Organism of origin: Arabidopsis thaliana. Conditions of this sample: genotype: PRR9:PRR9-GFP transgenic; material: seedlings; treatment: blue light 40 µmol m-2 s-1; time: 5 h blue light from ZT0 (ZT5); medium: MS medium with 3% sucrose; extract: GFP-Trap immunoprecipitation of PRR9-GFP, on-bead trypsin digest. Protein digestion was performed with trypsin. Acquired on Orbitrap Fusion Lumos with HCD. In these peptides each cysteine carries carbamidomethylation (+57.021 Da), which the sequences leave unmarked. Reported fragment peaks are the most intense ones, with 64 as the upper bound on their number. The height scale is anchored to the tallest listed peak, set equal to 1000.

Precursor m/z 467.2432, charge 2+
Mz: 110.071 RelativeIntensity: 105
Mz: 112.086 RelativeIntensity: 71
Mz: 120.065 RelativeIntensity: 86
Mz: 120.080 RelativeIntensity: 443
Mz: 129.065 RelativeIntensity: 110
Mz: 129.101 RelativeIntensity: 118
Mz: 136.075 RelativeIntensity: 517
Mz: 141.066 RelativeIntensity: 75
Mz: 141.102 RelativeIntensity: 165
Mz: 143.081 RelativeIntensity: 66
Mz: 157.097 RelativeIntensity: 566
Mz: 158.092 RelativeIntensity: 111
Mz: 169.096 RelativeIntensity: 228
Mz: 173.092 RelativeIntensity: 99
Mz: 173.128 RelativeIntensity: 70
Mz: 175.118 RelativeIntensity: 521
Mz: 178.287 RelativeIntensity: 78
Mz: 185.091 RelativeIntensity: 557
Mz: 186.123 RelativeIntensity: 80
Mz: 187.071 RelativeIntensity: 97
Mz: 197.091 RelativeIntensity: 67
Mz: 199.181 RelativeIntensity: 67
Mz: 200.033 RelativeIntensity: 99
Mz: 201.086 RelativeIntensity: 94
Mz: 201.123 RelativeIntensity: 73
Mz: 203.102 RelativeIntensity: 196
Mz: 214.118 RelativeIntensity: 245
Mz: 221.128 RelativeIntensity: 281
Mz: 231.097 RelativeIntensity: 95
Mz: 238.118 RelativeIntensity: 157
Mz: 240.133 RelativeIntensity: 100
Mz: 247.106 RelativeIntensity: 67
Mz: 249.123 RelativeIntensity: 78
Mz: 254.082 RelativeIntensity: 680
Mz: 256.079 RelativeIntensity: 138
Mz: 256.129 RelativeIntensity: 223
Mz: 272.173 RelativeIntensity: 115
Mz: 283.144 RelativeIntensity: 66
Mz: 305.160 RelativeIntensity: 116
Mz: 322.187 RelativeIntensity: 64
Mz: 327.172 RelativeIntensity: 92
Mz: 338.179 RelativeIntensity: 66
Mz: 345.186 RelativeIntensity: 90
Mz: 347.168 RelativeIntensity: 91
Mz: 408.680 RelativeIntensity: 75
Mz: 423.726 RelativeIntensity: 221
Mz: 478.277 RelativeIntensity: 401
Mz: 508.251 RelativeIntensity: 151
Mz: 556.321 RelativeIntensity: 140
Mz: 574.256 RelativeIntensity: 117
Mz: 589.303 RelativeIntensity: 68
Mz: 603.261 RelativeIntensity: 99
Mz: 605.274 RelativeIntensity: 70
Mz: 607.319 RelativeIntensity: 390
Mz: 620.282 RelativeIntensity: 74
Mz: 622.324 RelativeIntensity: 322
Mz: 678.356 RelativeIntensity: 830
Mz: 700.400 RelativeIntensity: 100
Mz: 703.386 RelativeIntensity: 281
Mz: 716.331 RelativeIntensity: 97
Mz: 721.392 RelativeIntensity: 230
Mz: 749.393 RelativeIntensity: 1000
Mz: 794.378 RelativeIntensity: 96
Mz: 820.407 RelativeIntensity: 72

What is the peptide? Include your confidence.
SPAAEGVFR, probability 99%

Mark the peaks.
  112.086 immonium R-NH3
  120.080 immonium F
  141.102 internal PA-CO
  143.081 internal AA
  157.097 a2
  158.092 y1-NH3
  169.096 internal PA
  173.092 internal AE-CO
  175.118 y1
  185.091 b2
  187.071 internal EG
  201.086 internal AE
  238.118 b3-H2O
  240.133 internal PAA
  256.129 b3
  305.160 y2-NH3
  322.187 y2
  423.726 y8²⁺
  478.277 y4
  589.303 y5-H2O
  607.319 y5
  678.356 y6
  749.393 y7

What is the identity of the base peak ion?
The identity of the m/z 749.393 peak is y7: the last 7 residues (AAEGVFR), charge 1+.

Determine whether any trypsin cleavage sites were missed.
Zero.